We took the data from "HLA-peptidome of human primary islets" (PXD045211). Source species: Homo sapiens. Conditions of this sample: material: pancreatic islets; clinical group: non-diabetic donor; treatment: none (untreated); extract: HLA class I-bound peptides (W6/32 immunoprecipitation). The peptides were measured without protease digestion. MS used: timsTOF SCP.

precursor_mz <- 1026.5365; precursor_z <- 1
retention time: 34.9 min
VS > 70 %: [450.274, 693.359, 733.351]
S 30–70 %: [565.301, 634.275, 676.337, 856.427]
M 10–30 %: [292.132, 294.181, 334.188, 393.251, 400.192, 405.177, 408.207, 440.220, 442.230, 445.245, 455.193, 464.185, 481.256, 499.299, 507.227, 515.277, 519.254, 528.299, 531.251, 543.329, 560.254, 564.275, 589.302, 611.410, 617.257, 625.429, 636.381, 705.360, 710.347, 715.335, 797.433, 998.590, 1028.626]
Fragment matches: 294.181 [y(2) +FK], 393.251 [y(3) +V], 450.274 [y(4) +G], 565.301 [y(5) +D], 693.359 [y(6) +Q], 856.427 [y(7) +Y], 634.275 [b(6)], 733.351 [b(7) +V], 676.337 [y(6)-NH3], 617.257 [b(6)-NH3], 715.335 [b(7)-H2O], 705.360 [a(7)], 292.132 [int(YQ)], 464.185 [int(YQDG)]
Putative peptide: GLYQDGVFK, probability 99%
Theoretical neutral mass: 1025.5182 Da | Intensity explained: 58% | Protein: AKT-interacting protein (AKTIP, Q9H8T0) | Taxon: Homo sapiens